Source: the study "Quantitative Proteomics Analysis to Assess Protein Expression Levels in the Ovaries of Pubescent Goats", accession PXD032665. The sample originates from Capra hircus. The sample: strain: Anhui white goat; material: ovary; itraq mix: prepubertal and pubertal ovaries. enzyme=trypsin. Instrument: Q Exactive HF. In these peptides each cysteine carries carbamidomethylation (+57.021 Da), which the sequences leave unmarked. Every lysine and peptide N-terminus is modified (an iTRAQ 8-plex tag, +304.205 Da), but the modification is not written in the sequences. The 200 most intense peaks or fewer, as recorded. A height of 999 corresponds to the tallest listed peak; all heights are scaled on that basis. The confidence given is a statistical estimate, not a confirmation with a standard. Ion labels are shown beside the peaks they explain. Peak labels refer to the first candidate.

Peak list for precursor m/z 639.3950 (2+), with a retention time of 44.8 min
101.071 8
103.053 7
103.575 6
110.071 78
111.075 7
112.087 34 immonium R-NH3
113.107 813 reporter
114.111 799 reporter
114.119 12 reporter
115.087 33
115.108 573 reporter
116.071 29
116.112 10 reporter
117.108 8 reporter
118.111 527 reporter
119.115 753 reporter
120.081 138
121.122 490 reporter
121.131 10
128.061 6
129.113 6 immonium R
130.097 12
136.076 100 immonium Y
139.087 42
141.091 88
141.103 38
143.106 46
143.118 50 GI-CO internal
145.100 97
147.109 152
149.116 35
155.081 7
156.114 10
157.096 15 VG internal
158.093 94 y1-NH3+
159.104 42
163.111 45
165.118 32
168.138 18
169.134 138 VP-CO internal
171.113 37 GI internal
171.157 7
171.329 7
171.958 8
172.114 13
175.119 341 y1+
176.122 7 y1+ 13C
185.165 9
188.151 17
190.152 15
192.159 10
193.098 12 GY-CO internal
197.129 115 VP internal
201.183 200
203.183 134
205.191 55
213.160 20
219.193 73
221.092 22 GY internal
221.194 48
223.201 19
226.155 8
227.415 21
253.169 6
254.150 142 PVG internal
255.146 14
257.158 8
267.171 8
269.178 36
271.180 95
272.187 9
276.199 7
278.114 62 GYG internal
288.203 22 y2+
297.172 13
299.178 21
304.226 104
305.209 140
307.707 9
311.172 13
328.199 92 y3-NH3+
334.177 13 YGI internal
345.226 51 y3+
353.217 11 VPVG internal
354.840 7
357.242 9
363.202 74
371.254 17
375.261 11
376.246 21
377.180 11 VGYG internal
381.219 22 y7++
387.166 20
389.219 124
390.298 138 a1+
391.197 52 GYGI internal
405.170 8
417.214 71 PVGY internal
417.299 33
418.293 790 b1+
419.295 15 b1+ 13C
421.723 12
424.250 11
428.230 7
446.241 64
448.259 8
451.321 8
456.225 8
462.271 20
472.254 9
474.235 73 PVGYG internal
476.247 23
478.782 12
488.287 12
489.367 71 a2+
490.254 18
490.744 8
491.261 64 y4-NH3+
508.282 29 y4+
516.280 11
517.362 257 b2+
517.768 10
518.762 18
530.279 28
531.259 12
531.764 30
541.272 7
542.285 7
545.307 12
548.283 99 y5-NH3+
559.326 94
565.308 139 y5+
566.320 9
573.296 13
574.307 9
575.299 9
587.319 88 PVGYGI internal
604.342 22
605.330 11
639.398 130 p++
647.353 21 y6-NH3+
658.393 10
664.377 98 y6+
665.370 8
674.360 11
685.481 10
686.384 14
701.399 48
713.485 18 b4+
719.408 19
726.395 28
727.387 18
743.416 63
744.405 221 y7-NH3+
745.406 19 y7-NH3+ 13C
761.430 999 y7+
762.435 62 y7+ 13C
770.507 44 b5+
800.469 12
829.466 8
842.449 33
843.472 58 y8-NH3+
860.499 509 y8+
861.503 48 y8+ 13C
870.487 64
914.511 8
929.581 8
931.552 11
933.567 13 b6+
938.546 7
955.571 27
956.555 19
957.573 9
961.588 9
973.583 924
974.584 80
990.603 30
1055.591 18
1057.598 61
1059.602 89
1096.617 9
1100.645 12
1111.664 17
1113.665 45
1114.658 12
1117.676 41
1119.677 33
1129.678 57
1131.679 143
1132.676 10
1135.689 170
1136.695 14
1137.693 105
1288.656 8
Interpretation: LVPVGYGIR
Confidence: 99%
Modified residues: only the fixed ones | Formula: C53[13C]7H100N15[15N]O14 | Calculated monoisotopic mass: 1276.7810 Da | Error: -4.4 ppm | Bonds covered: 8 of 8 | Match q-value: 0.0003 | Residues whose order the peaks leave open: none